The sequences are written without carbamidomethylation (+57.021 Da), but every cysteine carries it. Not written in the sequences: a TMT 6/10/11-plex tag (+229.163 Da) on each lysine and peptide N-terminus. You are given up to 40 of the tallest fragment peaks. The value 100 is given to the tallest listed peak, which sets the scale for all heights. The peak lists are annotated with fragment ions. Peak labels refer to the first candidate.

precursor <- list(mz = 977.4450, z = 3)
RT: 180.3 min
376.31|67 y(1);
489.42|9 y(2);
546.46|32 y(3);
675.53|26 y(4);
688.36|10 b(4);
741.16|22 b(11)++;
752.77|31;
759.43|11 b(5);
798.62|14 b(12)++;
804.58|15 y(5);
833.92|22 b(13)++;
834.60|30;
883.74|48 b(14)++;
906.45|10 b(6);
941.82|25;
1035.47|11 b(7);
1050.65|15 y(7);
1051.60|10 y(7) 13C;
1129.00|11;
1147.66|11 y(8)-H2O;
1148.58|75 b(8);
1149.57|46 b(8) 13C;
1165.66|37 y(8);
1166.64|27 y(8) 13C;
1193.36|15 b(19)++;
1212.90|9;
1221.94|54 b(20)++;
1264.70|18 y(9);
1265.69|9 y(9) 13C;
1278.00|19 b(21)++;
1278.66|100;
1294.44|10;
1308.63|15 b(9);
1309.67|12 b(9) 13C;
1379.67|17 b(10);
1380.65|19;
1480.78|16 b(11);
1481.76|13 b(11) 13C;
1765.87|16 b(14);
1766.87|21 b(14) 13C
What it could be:
* DPDMAM(+15.99)EICATDAVDDMEEGLK (95%)
Modified residues: oxidation on M6
Calculated mass: 2929.3107 Da
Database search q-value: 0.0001
Stretches of unproven order: D1-M4, D16-M17

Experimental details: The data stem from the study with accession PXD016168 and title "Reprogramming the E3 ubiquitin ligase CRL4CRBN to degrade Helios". The sample was sourced from Homo sapiens. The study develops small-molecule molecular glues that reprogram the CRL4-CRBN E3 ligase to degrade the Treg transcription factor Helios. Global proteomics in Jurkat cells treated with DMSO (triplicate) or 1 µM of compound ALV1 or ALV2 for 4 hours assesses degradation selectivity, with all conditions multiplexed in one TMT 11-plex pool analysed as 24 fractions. Recorded for this sample: run type: fraction series; strain: Jurkat; material: cells; health: T-cell acute lymphoblastic leukemia cell line; time: 4 hours; tmt channels: vehicle (DMSO) x3, ALV1 1 µM, ALV2 1 µM; fraction: 14. Protein digestion was performed with trypsin. Spectra from Orbitrap Fusion Lumos, fragmentation method CID. Fragments were measured at unit resolution, so match them within 0.5 m/z.